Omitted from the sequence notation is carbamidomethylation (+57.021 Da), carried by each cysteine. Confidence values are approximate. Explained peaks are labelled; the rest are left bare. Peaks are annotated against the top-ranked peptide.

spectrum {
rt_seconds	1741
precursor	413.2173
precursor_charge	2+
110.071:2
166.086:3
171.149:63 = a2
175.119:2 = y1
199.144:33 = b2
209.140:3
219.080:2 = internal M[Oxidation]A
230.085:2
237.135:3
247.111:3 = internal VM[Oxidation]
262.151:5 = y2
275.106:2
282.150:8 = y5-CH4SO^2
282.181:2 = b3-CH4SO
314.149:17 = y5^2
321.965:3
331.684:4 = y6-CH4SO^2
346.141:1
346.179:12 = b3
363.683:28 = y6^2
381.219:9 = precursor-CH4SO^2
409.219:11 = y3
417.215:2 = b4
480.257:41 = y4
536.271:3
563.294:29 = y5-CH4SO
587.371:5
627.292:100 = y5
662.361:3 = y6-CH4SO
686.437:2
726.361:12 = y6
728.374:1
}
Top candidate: VVM[Oxidation]AFSR [0.99]
Elemental formula: C36H60N10O10S
Error: -1.7 ppm
Residues whose order the peaks leave open: none

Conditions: Source species: Homo sapiens. The method of fragmentation was HCD.